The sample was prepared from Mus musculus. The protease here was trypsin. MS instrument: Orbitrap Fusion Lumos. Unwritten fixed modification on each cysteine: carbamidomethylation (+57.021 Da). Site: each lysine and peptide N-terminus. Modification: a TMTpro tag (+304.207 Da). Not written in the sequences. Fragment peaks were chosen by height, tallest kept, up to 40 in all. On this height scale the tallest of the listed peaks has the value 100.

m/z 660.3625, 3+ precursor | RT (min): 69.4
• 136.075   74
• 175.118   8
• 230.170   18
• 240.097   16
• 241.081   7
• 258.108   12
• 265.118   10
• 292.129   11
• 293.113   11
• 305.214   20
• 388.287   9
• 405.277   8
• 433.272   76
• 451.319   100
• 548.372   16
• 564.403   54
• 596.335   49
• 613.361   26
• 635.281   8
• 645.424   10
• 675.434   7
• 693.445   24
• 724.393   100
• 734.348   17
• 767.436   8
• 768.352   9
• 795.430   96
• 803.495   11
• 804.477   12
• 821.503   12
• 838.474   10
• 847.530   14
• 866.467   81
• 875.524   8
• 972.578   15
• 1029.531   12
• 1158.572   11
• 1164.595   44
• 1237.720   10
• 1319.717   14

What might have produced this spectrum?
QYQAAYEQELK
Chance of being right: 0.99

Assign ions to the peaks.
* 451.319 = y1
* 564.403 = y2
* 693.445 = y3
* 821.503 = y4
* 433.272 = b1
* 596.335 = b2
* 724.393 = b3
* 795.430 = b4
* 866.467 = b5
* 1029.531 = b6
* 1158.572 = b7
* 675.434 = y3-H2O
* 803.495 = y4-H2O
* 804.477 = y4-NH3
* 405.277 = a1
* 767.436 = a4
* 838.474 = a5
* 240.097 = int(EQ-H2O)
* 258.108 = int(EQ)
* 265.118 = int(YE-CO)
* 292.129 = int(YQ)
* 293.113 = int(YE)
* 136.075 = immonium Y
* 305.214 = whole tag

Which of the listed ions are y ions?
y1, y2, y3 and y4.

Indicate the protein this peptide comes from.
Annexin A3 (Anxa3, O35639), residues 59 to 69.

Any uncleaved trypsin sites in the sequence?
None were missed.

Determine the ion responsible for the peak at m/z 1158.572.
m/z 1158.572 is b7: the first 7 residues (QYQAAYE), charge 1+.